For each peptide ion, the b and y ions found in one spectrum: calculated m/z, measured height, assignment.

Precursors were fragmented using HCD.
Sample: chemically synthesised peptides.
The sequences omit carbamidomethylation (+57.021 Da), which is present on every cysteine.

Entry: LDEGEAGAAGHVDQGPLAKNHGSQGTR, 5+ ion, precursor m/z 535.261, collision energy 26
mz: 175.119; height: 22; assignment: y1
mz: 229.118; height: 622; assignment: b2
mz: 333.188; height: 46; assignment: y3
mz: 358.161; height: 89; assignment: b3
mz: 422.562; height: 74; assignment: y12^3
mz: 461.247; height: 55; assignment: y4
mz: 484.255; height: 38; assignment: y14^3
mz: 492.752; height: 28; assignment: y9^2
mz: 522.597; height: 32; assignment: y15^3
mz: 528.271; height: 200; assignment: y10^2
mz: 544.225; height: 28; assignment: b5
mz: 548.279; height: 55; assignment: y5
mz: 584.813; height: 49; assignment: y11^2
mz: 605.300; height: 74; assignment: y6
mz: 620.314; height: 243; assignment: y18^3
mz: 633.339; height: 121; assignment: y12^2
mz: 643.993; height: 483; assignment: y19^3
mz: 644.313; height: 404; assignment: b20^3
mz: 661.850; height: 106; assignment: y13^2
mz: 667.672; height: 229; assignment: y20^3
mz: 686.679; height: 974; assignment: y21^3
mz: 710.358; height: 999; assignment: y22^3
mz: 725.879; height: 72; assignment: y14^2
mz: 753.372; height: 127; assignment: y23^3
mz: 772.379; height: 637; assignment: y24^3
mz: 783.393; height: 98; assignment: y15^2
mz: 832.927; height: 87; assignment: y16^2

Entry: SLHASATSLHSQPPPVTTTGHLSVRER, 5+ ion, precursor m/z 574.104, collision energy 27
mz: 175.119; height: 39; assignment: y1
mz: 201.123; height: 63; assignment: b2
mz: 338.182; height: 64; assignment: b3
mz: 352.197; height: 31; assignment: y9^3
mz: 385.879; height: 33; assignment: y10^3
mz: 407.539; height: 75; assignment: b12^3
mz: 409.219; height: 29; assignment: b4
mz: 419.562; height: 87; assignment: y11^3
mz: 439.890; height: 111; assignment: b13^3
mz: 472.241; height: 75; assignment: b14^3
mz: 477.267; height: 147; assignment: y8^2
mz: 503.259; height: 26; assignment: b10^2
mz: 504.592; height: 55; assignment: b15^3
mz: 517.286; height: 58; assignment: y14^3
mz: 527.791; height: 215; assignment: y9^2
mz: 546.775; height: 32; assignment: b11^2
mz: 549.637; height: 72; assignment: y15^3
mz: 578.315; height: 380; assignment: y10^2
mz: 610.805; height: 999; assignment: b12^2
mz: 628.839; height: 848; assignment: y11^2
mz: 659.331; height: 278; assignment: b13^2
mz: 668.336; height: 57; assignment: b7
mz: 678.373; height: 152; assignment: y12^2
mz: 703.355; height: 88; assignment: b21^3
mz: 707.857; height: 71; assignment: b14^2
mz: 726.900; height: 209; assignment: y13^2
mz: 755.368; height: 41; assignment: b8
mz: 775.426; height: 50; assignment: y14^2
mz: 805.918; height: 71; assignment: b16^2
mz: 1220.602; height: 25; assignment: b12

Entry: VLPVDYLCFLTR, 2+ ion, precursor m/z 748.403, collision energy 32
mz: 175.119; height: 59; assignment: y1
mz: 213.160; height: 129; assignment: b2
mz: 276.167; height: 71; assignment: y2
mz: 310.213; height: 34; assignment: b3
mz: 389.251; height: 40; assignment: y3
mz: 409.281; height: 8; assignment: b4
mz: 486.752; height: 6; assignment: y7^2
mz: 536.319; height: 93; assignment: y4
mz: 593.800; height: 6; assignment: y9^2
mz: 642.326; height: 641; assignment: y10^2
mz: 687.371; height: 6; assignment: b6
mz: 696.350; height: 359; assignment: y5
mz: 698.868; height: 34; assignment: y11^2
mz: 809.434; height: 298; assignment: y6
mz: 972.497; height: 308; assignment: y7
mz: 1087.524; height: 999; assignment: y8
mz: 1186.593; height: 265; assignment: y9
mz: 1283.645; height: 513; assignment: y10

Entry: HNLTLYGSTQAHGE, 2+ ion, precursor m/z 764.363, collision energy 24
mz: 252.109; height: 999; assignment: b2
mz: 342.141; height: 558; assignment: y3
mz: 365.193; height: 463; assignment: b3
mz: 413.178; height: 190; assignment: y4
mz: 466.241; height: 276; assignment: b4
mz: 541.237; height: 95; assignment: y5
mz: 579.325; height: 443; assignment: b5
mz: 582.270; height: 45; assignment: y11^2
mz: 593.796; height: 47; assignment: b11^2
mz: 642.284; height: 133; assignment: y6
mz: 662.326; height: 883; assignment: b12^2
mz: 690.836; height: 390; assignment: b13^2
mz: 695.833; height: 62; assignment: y13^2
mz: 729.316; height: 118; assignment: y7
mz: 742.388; height: 448; assignment: b6
mz: 786.338; height: 796; assignment: y8
mz: 799.410; height: 60; assignment: b7
mz: 886.442; height: 86; assignment: b8
mz: 949.401; height: 847; assignment: y9
mz: 987.489; height: 59; assignment: b9
mz: 1062.485; height: 377; assignment: y10
mz: 1115.548; height: 127; assignment: b10
mz: 1163.533; height: 731; assignment: y11
mz: 1186.585; height: 475; assignment: b11
mz: 1276.617; height: 779; assignment: y12
mz: 1390.660; height: 449; assignment: y13

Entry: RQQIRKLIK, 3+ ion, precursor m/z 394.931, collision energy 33
mz: 147.113; height: 434; assignment: y1
mz: 260.197; height: 62; assignment: y2
mz: 285.167; height: 48; assignment: b2
mz: 341.709; height: 144; assignment: b5^2
mz: 405.756; height: 999; assignment: b6^2
mz: 413.226; height: 84; assignment: b3
mz: 462.299; height: 809; assignment: b7^2
mz: 518.841; height: 410; assignment: b8^2
mz: 526.310; height: 77; assignment: b4
mz: 682.411; height: 51; assignment: b5
mz: 923.590; height: 30; assignment: b7